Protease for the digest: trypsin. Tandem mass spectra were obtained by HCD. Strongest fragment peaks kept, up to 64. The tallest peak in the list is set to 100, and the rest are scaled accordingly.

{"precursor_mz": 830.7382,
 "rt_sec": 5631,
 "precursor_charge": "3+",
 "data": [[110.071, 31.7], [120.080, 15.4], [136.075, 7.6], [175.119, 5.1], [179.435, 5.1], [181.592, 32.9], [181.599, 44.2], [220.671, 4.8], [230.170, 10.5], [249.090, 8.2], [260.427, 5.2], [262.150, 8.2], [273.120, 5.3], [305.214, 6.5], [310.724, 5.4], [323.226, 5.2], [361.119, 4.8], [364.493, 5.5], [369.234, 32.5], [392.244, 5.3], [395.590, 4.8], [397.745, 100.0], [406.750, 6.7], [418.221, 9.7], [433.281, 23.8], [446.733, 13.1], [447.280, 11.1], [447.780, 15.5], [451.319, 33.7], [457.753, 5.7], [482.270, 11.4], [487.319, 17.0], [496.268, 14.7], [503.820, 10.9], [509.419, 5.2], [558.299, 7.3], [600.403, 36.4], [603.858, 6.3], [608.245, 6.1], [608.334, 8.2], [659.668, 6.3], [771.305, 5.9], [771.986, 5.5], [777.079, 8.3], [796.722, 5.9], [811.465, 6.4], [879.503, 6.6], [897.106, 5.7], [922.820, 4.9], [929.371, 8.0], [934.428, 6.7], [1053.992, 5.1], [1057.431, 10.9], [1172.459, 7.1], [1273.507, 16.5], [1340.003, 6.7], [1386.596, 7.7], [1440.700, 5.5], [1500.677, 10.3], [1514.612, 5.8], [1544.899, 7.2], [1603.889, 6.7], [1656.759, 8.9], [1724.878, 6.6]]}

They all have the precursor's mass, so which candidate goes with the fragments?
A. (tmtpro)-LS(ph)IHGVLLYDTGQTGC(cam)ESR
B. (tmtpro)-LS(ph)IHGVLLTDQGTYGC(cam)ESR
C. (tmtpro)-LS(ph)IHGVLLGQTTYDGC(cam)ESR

Option B.

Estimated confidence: 99%
Peak annotations:
110.07  Imm-H
136.08  Imm-Y
175.12  y1
262.15  y2
305.21  whole tag
369.23  b4-H3PO4^2
397.75  b5-H3PO4^2
418.22  b4^2
446.73  b5^2
447.28  b6-H3PO4^2
487.32  b2-H3PO4
496.27  b6^2
503.82  b7-H3PO4^2
600.40  b3-H3PO4
608.25  y5
771.31  y6
811.47  b13-H3PO4^2
929.37  y8
1057.43  y9
1172.46  y10
1273.51  y11
1386.60  y12